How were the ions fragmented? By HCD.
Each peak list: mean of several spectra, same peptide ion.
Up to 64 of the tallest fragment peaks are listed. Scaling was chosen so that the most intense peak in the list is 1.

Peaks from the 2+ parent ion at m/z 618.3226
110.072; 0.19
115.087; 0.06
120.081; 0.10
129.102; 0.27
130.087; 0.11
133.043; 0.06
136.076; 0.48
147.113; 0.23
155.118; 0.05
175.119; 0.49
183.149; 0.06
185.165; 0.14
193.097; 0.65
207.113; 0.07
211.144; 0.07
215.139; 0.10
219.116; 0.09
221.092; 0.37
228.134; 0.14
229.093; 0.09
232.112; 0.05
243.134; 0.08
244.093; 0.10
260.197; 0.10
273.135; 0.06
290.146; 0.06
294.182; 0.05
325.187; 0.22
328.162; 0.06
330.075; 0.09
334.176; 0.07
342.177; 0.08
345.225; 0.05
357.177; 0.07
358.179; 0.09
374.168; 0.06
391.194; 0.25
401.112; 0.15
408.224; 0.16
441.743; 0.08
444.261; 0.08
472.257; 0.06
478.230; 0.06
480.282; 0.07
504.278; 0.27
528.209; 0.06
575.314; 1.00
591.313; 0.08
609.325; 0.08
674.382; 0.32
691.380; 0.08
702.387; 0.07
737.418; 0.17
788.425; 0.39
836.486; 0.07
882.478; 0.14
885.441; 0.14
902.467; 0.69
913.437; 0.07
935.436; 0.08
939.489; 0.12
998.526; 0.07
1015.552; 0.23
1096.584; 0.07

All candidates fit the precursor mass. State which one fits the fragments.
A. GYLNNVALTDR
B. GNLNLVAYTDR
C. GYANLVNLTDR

Answer: A (GYLNNVALTDR). Count of matched b and y ions: 11 for A, 3 for B and 6 for C.

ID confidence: near certain
Assigned peaks: 136.076 is Imm-Y | 175.119 is y1 | 193.097 is a2 | 215.139 is int LT | 221.092 is b2 | 228.134 is int LN | 229.093 is int NN | 290.146 is y2 | 328.162 is int NNV | 334.176 is b3 | 342.177 is int LNN | 374.168 is y3-NH3 | 391.194 is y3 | 504.278 is y4 | 575.314 is y5 | 674.382 is y6 | 788.425 is y7 | 885.441 is y8-NH3 | 902.467 is y8 | 998.526 is y9-NH3 | 1015.552 is y9